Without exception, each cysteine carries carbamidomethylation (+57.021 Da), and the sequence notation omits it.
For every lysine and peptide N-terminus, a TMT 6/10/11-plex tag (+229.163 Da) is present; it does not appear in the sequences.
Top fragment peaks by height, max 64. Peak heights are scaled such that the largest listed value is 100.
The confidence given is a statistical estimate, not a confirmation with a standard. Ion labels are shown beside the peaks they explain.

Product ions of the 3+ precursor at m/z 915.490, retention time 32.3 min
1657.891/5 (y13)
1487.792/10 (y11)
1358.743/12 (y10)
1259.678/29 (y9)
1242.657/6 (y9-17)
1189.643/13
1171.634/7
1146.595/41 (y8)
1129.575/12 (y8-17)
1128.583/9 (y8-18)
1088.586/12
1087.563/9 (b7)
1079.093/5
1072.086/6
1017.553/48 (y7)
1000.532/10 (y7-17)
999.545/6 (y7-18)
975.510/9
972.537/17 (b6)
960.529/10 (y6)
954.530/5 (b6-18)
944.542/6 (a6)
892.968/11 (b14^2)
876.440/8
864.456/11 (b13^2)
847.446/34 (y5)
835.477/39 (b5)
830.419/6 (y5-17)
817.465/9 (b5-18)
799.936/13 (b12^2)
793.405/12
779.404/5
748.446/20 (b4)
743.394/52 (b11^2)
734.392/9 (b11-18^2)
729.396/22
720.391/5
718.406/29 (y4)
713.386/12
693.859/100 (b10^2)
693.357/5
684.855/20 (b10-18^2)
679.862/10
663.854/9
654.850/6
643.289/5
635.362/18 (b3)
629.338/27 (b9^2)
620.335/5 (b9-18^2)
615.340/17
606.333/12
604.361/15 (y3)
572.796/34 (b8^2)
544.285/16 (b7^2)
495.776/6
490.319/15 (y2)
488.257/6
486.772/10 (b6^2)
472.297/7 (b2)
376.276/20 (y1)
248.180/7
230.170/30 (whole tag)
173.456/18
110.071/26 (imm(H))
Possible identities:
1. ELYLSHN(deam)GIEVIEGLENNNK - 98%
Mods: deamidation on N7
Elemental formula: C115[13C]8H196N28[15N]2O40
Intensity explained: 79%
Cleavages seen: 18 of 19
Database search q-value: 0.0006
Taxon: Homo sapiens
Observed mass: 2743.448 Da

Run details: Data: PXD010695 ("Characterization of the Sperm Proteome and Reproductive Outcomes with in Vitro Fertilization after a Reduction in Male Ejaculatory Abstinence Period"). The material is from Homo sapiens. The sample: material: sperm from semen; clinical group: normal. Enzyme: trypsin. These are HCD spectra acquired on Orbitrap Fusion.